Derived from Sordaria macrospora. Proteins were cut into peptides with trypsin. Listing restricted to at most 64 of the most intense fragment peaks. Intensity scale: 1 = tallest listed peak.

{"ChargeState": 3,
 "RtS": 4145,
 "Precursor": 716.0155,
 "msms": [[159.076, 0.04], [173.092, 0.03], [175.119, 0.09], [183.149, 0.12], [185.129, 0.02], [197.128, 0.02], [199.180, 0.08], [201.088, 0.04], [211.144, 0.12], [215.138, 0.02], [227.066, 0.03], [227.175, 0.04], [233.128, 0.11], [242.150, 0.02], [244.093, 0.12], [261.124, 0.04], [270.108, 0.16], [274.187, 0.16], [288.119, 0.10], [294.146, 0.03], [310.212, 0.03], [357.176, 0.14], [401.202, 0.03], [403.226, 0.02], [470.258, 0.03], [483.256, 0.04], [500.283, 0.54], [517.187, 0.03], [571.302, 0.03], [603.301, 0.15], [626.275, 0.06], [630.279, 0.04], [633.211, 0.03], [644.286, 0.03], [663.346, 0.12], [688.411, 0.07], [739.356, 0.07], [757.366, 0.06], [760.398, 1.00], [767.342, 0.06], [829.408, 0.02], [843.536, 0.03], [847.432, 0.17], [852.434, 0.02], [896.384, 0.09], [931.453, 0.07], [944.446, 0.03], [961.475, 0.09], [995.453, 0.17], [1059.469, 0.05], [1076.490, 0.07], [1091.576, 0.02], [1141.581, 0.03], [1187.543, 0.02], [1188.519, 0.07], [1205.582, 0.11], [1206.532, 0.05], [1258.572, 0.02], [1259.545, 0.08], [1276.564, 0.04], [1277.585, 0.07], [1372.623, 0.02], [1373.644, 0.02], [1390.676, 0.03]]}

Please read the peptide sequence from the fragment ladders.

The precursor m/z of 716.0155 at charge 3+ translates to a neutral mass of 2145.025 Da.

y series | from C-terminus | start H2O + H+ (19.018):
y1 175.119: +156.101 = R
y2 274.187: +99.068 = V
y3 403.226: +129.039 = E
y4 500.283: +97.057 = P
y5 663.346: +163.063 = Y
y6 760.398: +97.052 = P
y7 847.432: +87.034 = S
y8 961.475: +114.043 = N
y9 1076.490: +115.015 = D
y11 1276.564: +200.074 = tentatively A + E, order unknown
From the last y ion to the whole peptide (MH+): 869.47 = unidentified residues

Here is the b series, read from the N-terminus and starting from a proton (1.007):
b2 159.076: +158.069 = tentatively A + S, or G + T, order unknown
b3 288.119: +129.043 = E
b4 401.202: +113.083 = L/I
b6 644.286: +243.084 = tentatively D + Q, or E + N, or G + W, order unknown
b7 757.366: +113.080 = L/I

Across the two ladders, b 757.366 to the complement of y 1276.564: 113.11 = L/I

Result: (158.069 Da)EL(243.084 Da)LL(200.074 Da)DNSPYPEVR, incomplete where a mass is shown. Each L may be isoleucine.

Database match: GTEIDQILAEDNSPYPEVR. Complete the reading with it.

158.069 Da is GT, whose residues add up to 158.069.
243.084 Da is DQ, whose residues add up to 243.086.
200.074 Da is AE, whose residues add up to 200.080.
Calculated mass 2145.023 Da; observed 2145.025 Da.

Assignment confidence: 0.99
Peaks accounted for:
159.076  b2
173.092  internal AE-CO
175.119  y1
185.129  internal LA
199.180  internal IL-CO
201.088  internal AE
227.175  internal IL
233.128  internal PY-CO
242.150  internal QI
244.093  internal DQ
261.124  internal PY
270.108  b3-H2O
274.187  y2
288.119  b3
357.176  internal IDQ
401.202  b4
403.226  y3
470.258  internal IDQI
483.256  y4-NH3
500.283  y4
626.275  b6-H2O
630.279  y11-NH3++
644.286  b6
663.346  y5
739.356  b7-H2O
757.366  b7
760.398  y6
829.408  y7-H2O
847.432  y7
852.434  b8-H2O
944.446  y8-NH3
961.475  y8
1059.469  y9-NH3
1076.490  y9
1187.543  y10-H2O
1188.519  y10-NH3
1258.572  y11-H2O
1259.545  y11-NH3
1276.564  y11
1372.623  y12-NH3